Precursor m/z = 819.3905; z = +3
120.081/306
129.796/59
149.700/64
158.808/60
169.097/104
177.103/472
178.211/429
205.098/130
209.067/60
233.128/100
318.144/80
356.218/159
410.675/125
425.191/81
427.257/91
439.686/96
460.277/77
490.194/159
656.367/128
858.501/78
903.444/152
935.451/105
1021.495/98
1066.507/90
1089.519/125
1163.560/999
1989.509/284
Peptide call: GFGPYM(ox)AGFHLVPYNDVDALEK
Estimated probability: 60%
Other contenders: something else - 40%
Precursor neutral mass: 2455.150 Da
Annotation: 460.277 [y4], 903.444 [y8], 1066.507 [y9], 1163.560 [y10], 205.098 [b2], 656.367 [y6-H2O], 1089.519 [y19-NH3^2], 177.103 [a2], 318.144 [internal GPY], 490.194 [internal PYND], 120.081 [Imm-F]

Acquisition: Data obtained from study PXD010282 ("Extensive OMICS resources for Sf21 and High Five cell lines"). Organisms in this study: Spodoptera frugiperda and Trichoplusia ni. Recorded for this sample: strain: High Five; material: cells; extract: tryptic peptides, high pH reversed-phase prefractionated; method: MaxQuant Andromeda peak list, HCD FTMS. Protease used: trypsin. Processing: isotope clusters collapsed and converted to charge 1; other peaks left as measured.